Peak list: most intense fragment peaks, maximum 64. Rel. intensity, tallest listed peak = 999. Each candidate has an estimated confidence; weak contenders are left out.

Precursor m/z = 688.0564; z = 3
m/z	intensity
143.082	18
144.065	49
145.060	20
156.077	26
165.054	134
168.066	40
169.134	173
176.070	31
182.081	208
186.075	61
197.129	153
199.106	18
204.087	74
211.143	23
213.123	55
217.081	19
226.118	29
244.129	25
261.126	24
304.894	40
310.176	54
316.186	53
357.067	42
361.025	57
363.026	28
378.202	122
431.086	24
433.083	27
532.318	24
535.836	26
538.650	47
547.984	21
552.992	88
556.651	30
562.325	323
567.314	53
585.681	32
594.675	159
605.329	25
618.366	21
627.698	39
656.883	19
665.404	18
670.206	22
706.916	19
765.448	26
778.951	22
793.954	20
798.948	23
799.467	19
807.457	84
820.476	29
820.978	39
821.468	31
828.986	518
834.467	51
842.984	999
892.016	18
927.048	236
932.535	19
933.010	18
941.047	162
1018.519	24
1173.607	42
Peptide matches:
  RLLKKGNYAERVGAGAPVY: highly likely
Modifications: none | Formula: C93H152N28O25 | Theoretical neutral mass: 2061.1483 Da | Error: -0.5 ppm | Cleavages seen: 6 of 18
Ions assigned:
ion	m/z
y1	182.081
internal GAP	226.118
y3	378.202
b11-NH3²⁺	656.883
b11²⁺	665.404
b14²⁺	778.951
b15-NH3²⁺	798.948
b15²⁺	807.457
b16-NH3²⁺	834.467
b16²⁺	842.984
b18-NH3²⁺	932.535
b18²⁺	941.047
y10	1018.519

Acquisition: This one is from Hermetia illucens. The study looks for antimicrobial peptides that black soldier fly larvae make when challenged with the sulfate-reducing bacterium Desulfovibrio vulgaris. Fifth-instar larvae injected with D. vulgaris were compared with untreated control larvae by peptidomics, and upregulated peptides were screened as antimicrobial candidates. Whole larvae collected 24 h after injection were ground in liquid nitrogen and lysed in 8 M urea with protease inhibitor, sonicated and centrifuged; peptides were collected by ultrafiltration and analysed by EASY-nLC 1200 nanoLC-MS/MS on a Q Exactive HF-X. Sample details: material: whole larvae; time: fifth-instar larvae, 24 h after challenge; treatment: untreated control; extract: 8 M urea lysate, ultrafiltration filtrate (peptides). The peptides were not produced by a protease digestion step. Instrument = Q Exactive HF-X; fragmentation = HCD.